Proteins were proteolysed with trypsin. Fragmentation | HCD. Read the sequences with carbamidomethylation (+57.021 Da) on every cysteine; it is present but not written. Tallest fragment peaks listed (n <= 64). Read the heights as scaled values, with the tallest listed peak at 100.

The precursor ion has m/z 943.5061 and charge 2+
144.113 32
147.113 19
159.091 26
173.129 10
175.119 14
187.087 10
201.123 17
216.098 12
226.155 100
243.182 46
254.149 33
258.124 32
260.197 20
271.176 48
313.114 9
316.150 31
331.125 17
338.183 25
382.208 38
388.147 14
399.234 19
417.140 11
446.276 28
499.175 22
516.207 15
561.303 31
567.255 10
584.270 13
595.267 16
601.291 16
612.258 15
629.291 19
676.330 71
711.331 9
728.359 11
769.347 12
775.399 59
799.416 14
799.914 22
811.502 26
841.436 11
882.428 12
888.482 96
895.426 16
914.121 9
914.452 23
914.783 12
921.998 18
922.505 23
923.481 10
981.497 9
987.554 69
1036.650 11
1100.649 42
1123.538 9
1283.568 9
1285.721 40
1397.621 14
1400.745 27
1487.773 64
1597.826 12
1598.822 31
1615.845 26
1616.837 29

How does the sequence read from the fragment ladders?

The precursor ion at m/z 943.5061 carries charge 2+, so its neutral mass is 1884.998 Da.

In the y series, reading runs from the C-terminus and begins at water plus a proton (19.018):
y1 147.113: +128.095 = K
y2 260.197: +113.084 = L/I
y3 446.276: +186.079 = W
y4 561.303: +115.027 = D
y5 676.330: +115.027 = D
y6 775.399: +99.069 = V
y7 888.482: +113.083 = L/I
y8 987.554: +99.072 = V
y ion 1285.721: +298.167 = a gap, not read here
y ion 1400.745: +115.024 = D
y ion 1487.773: +87.028 = S
y ion 1615.845: +128.072 = Q
From the final y ion to the whole peptide (MH+): 270.16 = a gap, perhaps N + R

For the b series, read from the N-terminus and start from a proton (1.007):
b ion 271.176: +270.169 = a gap, not read here
b ion 399.234: +128.058 = Q
b ion 601.291: +202.057 = a gap, perhaps D + S

From these steps alone: [270.169 Da]QSD[298.167 Da]VLVDDWLK. Mass does not tell L from I, so L stands for either.

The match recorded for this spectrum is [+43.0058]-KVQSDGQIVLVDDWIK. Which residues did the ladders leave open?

270.169: [+43.0058]-KV, 270.169 by calculation
298.167: GQI, 298.164 by calculation
Peptide mass: 1884.995 Da (calculated).

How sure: confident
Peak annotations: a1 144.113, y1 147.113, Imm-W 159.091, internal QS 216.098, a2 243.182, b2-NH3 254.149, y2 260.197, b2 271.176, internal QSD-H2O 313.114, internal QSD 331.125, b3-NH3 382.208, internal QSDG 388.147, b3 399.234, internal DDW 417.140, y3 446.276, internal VDDW 516.207, y4 561.303, b5-NH3 584.270, b5 601.291, y5 676.330, b7-NH3 769.347, y6 775.399, y14-H2O(2+) 799.416, y14-NH3(2+) 799.914, b8-NH3 882.428, y7 888.482, b9-NH3 981.497, y8 987.554, y11 1285.721, y12 1400.745, y13 1487.773, y14-H2O 1597.826, y14 1615.845, y14 iso1 1616.837